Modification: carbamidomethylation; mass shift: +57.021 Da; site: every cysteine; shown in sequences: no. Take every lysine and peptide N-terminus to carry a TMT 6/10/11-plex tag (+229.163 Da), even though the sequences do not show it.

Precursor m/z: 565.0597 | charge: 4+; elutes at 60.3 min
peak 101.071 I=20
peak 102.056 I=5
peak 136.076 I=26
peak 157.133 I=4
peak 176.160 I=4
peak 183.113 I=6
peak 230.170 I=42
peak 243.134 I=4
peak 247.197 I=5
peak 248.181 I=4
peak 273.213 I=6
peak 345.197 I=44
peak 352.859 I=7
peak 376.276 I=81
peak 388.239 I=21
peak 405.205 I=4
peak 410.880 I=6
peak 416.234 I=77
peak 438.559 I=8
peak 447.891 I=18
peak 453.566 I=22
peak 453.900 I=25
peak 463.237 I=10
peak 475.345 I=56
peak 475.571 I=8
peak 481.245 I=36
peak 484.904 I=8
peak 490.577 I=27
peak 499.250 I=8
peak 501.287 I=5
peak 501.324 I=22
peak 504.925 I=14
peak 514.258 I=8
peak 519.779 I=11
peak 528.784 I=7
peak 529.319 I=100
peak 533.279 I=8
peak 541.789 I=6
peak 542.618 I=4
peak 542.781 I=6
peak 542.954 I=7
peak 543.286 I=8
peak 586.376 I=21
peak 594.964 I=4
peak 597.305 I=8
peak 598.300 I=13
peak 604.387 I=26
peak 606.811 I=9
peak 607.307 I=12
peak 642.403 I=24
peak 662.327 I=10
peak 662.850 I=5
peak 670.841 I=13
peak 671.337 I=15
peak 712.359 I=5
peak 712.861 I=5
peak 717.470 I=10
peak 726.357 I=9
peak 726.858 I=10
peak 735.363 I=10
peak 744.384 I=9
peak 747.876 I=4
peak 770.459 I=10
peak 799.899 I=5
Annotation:
376.276,y1 +K
475.345,y2 +V
604.387,y3 +E
717.470,y4 +L
662.850,y9^2
744.384,y10^2 +Y
345.197,b1 +D
416.234,b2 +A
529.319,b3 +L
642.403,b4 +L
770.459,b5 +Q
586.376,y3-18
597.305,y8-18^2
799.899,y11-17^2
388.239,a2
501.324,a3
243.134,internal-LE
101.071,Q immonium
102.056,E immonium
136.076,Y immonium
230.170,tag ion
First choice: DALLQYLEQQALEVK with a calcium ion in place of two protons (+37.947 Da); the site is not settled
Certainty: strong
Protein: Tropomodulin-4 (Tmod4, Q9JLH8)
Location: 66-80
Neutral mass: 2256.210 Da

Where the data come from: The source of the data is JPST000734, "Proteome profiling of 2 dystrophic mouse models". The biological material was derived from Mus musculus. Sample details: strain: C57BL/6 background; material: tibialis anterior muscle; health: mixed: healthy and Duchenne muscular dystrophy models; time: 80 weeks of age; multiplexed genotypes: wild type, mdx, mdx52 (3 mice each); fraction: IEF fraction 23. The digestion used trypsin. Recorded with HCD fragmentation (instrument: Q Exactive).